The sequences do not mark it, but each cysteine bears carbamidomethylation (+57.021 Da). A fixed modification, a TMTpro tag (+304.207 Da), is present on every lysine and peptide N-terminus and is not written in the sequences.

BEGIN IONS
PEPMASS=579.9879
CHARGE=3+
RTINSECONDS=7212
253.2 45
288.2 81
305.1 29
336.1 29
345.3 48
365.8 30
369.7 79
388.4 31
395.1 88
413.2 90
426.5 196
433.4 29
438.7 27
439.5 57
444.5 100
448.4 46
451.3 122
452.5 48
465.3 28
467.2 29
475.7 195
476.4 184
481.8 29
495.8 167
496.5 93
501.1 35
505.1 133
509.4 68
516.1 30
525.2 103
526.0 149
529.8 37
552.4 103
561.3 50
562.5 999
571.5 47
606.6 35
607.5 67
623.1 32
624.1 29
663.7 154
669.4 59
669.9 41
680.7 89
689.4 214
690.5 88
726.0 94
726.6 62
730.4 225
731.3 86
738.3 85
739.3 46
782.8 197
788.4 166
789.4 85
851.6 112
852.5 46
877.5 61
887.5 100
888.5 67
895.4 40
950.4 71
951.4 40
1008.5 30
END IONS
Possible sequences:
#1 CSWLVVQCLLR (confidence 99%)
Modified residues: only the fixed ones | Intensity explained: 37% | Bonds covered: 10 of 10 | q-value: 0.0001 | Taxon: Mus musculus
Fragment matches:
y2: 288.2
y5^2: 345.3
y6^2: 395.1
y7^2: 444.5
b1: 465.3
b5^2: 475.7
b6^2: 525.2
b2: 552.4
y4: 561.3
b8^2: 669.4
y5: 689.4
y5+i: 690.5
b9^2: 726.0
b3: 738.3
b3+i: 739.3
b10^2: 782.8
y6: 788.4
y6+i: 789.4
b4: 851.6
b4+i: 852.5
y7: 887.5
y7+i: 888.5
b5: 950.4
b5+i: 951.4

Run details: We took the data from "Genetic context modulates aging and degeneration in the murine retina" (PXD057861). The analysed material came from Mus musculus. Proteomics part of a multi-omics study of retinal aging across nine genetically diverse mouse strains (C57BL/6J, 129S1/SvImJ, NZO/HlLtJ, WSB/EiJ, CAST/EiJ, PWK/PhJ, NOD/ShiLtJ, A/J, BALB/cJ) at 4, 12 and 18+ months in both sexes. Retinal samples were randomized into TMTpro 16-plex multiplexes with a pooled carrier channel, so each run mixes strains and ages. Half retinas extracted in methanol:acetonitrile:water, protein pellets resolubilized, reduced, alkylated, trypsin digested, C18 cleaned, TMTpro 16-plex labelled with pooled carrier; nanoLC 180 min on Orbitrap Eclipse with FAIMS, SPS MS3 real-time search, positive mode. The protein sample was treated with trypsin for digestion. Setup: Orbitrap Eclipse, CID. Expect fragment mass errors of up to 0.5 m/z.